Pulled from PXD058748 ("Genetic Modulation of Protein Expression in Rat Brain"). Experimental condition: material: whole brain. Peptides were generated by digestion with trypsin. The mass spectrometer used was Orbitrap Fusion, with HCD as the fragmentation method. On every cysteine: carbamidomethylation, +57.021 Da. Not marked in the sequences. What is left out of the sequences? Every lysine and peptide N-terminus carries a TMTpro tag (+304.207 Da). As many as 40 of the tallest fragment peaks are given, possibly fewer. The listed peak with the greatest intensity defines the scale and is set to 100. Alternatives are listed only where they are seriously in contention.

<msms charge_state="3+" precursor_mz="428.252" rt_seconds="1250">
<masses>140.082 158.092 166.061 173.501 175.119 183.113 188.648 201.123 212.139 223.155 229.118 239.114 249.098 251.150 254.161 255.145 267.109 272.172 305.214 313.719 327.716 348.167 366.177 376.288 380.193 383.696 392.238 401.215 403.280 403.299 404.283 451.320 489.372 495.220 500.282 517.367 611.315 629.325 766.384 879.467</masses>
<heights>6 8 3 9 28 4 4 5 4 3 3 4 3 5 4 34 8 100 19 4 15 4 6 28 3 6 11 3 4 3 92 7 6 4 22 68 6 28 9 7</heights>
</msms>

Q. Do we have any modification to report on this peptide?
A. Nope.

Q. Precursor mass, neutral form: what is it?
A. M = (m/z − 1.00728) × 3 = 1281.734 Da.

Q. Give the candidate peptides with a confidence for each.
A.
* VLHEVEPR	secure, 99%

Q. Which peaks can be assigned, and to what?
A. 175.119 -> y1 +R, 272.172 -> y2 +P, 401.215 -> y3 +E, 500.282 -> y4 +V, 629.325 -> y5 +E, 766.384 -> y6 +H, 383.696 -> y6(2+), 879.467 -> y7 +L, 404.283 -> b1 +V, 517.367 -> b2 +L, 327.716 -> b3(2+) +H, 392.238 -> b4(2+) +E, 158.092 -> y1-NH3, 254.161 -> y2-H2O, 255.145 -> y2-NH3, 611.315 -> y5-H2O, 376.288 -> a1, 489.372 -> a2, 201.123 -> internal-EV-CO, 223.155 -> internal-LH-CO, 229.118 -> internal-EV, 239.114 -> internal-HE-CO, 249.098 -> internal-HE-H2O, 251.150 -> internal-LH, 267.109 -> internal-HE, 348.167 -> internal-HEV-H2O, 366.177 -> internal-HEV, 380.193 -> internal-LHE, 495.220 -> internal-HEVE, 305.214 -> cleaved tag

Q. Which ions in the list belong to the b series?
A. b1, b2, b3 and b4.